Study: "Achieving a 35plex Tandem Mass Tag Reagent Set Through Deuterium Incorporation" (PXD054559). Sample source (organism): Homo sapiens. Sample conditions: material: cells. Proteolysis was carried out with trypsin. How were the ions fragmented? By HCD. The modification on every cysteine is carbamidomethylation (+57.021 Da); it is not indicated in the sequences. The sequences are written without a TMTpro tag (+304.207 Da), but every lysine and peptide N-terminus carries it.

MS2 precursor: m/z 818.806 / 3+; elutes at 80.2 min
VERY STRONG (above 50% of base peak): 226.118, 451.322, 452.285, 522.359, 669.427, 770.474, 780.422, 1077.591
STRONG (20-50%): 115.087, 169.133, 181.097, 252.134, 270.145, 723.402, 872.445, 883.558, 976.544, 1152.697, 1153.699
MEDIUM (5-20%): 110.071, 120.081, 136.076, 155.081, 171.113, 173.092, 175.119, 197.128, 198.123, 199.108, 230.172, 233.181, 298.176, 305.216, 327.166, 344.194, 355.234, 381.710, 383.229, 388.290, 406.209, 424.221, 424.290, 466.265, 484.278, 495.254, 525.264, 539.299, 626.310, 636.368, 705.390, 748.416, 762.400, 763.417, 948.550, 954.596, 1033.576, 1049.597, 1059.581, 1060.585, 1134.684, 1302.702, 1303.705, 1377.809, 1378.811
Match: FPSSGPVTPQPTALTFAK
Est. probability: 0.99
PTMs: only the fixed ones | Chemical formula: C102[13C]14H182N22[15N]4O31 | Share of listed intensity explained: 83% | Source protein: Lipid droplet-regulating VLDL assembly factor AUP1 (AUP1, Q9Y679) | Protein positions: 360-377 | Organism: Homo sapiens | Observed mass: 2453.396 Da | Order not fixed by the main ion series: P2-S3, P6-V7, P9-Q10, P11-T12
Ions assigned: b1 452.29, b5 780.42, y2 522.36, int(PQ) 226.12, y1 451.32, y4 770.47, y3 669.43, b8 1077.59, b7 976.54, y8 13C 1153.70, y8 1152.70, int(PTA) 270.15, int(PTA-H2O) 252.13, int(TP-H2O) 181.10, int(PV-CO) 169.13, y5 883.56, b4 723.40, tag ion 305.22, b3 636.37, int(TP) 199.11, int(PQ-CO) 198.12, immonium F 120.08, a7 948.55, a1 424.29, b10 13C 1303.71, int(TP-CO) 171.11, int(PVT) 298.18, int(PTAL) 383.23, b10 1302.70, b8-H2O 13C 1060.59, y6 954.60, b8-H2O 1059.58, int(GP) 155.08, int(PV) 197.13, b4-H2O 705.39, y10 13C 1378.81, int(TPQ) 327.17, int(TPQP) 424.22, a8 1049.60, int(PQPTA) 495.25, int(PSSGPV) 525.26, int(TA) 173.09, y8-H2O 1134.68, y10 1377.81, int(PTALT) 484.28